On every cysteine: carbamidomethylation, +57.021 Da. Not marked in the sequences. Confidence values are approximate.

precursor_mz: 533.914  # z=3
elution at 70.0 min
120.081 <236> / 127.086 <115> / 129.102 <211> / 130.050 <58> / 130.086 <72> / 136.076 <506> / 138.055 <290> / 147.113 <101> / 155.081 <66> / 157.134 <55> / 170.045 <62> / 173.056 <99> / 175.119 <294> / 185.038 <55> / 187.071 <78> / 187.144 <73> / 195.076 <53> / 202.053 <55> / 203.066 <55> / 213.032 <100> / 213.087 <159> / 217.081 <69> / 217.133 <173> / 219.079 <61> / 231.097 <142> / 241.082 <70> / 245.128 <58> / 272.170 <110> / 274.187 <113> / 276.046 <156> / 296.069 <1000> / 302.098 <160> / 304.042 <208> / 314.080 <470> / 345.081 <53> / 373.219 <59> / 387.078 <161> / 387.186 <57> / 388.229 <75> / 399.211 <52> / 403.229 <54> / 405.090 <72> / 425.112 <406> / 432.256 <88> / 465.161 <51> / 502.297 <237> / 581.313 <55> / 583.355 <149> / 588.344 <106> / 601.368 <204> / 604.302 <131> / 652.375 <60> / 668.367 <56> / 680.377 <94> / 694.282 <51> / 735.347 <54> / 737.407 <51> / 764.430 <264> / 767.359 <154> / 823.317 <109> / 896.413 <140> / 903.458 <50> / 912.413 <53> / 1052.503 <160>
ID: AM(+15.99)DTLGVEYGDKER, near certain, 99%
Modifications: oxidation on M2
Formula: C66H106N18O26S
Explained intensity: 18%
Neutral mass: 1598.720 Da
Annotated peaks:
120.081 <236> [unknown] / 127.086 <115> [unknown] / 129.102 <211> [unknown] / 130.050 <58> [unknown] / 130.086 <72> [unknown] / 136.076 <506> [immonium Y] / 138.055 <290> [unknown] / 147.113 <101> [unknown] / 155.081 <66> [b2-64] / 157.134 <55> [unknown] / 170.045 <62> [unknown] / 173.056 <99> [unknown] / 175.119 <294> [y1] / 185.038 <55> [unknown] / 187.071 <78> [unknown] / 187.144 <73> [unknown] / 195.076 <53> [unknown] / 202.053 <55> [unknown] / 203.066 <55> [unknown] / 213.032 <100> [unknown] / 213.087 <159> [unknown] / 217.081 <69> [unknown] / 217.133 <173> [unknown] / 219.079 <61> [b2] / 231.097 <142> [unknown] / 241.082 <70> [unknown] / 245.128 <58> [unknown] / 272.170 <110> [unknown] / 274.187 <113> [unknown] / 276.046 <156> [unknown] / 296.069 <1000> [unknown] / 302.098 <160> [unknown] / 304.042 <208> [unknown] / 314.080 <470> [unknown] / 345.081 <53> [unknown] / 373.219 <59> [unknown] / 387.078 <161> [unknown] / 387.186 <57> [unknown] / 388.229 <75> [unknown] / 399.211 <52> [unknown] / 403.229 <54> [unknown] / 405.090 <72> [unknown] / 425.112 <406> [unknown] / 432.256 <88> [y3] / 465.161 <51> [unknown] / 502.297 <237> [unknown] / 581.313 <55> [unknown] / 583.355 <149> [unknown] / 588.344 <106> [unknown] / 601.368 <204> [unknown] / 604.302 <131> [y5] / 652.375 <60> [unknown] / 668.367 <56> [unknown] / 680.377 <94> [unknown] / 694.282 <51> [unknown] / 735.347 <54> [unknown] / 737.407 <51> [unknown] / 764.430 <264> [unknown] / 767.359 <154> [y6] / 823.317 <109> [unknown] / 896.413 <140> [y7] / 903.458 <50> [unknown] / 912.413 <53> [unknown] / 1052.503 <160> [y9]

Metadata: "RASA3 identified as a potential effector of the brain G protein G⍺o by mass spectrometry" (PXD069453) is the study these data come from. Sample species: Mus musculus. Whole brain lysate pretreated with GDP or GTPγS; anti-Gαo or control IgG crosslinked-bead IP; short SDS-PAGE gel plug, in-gel trypsin digestion; nanoACQUITY UPLC C18, Q Exactive Plus DDA HCD. Conditions of this sample: material: whole brain lysate immunoprecipitate; treatment: anti-Gαo IP, GTPγS; dose: 100 µM nucleotide; extract: gel plug in-gel tryptic digest. Protein cleavage by trypsin. MS instrument: Q Exactive Plus.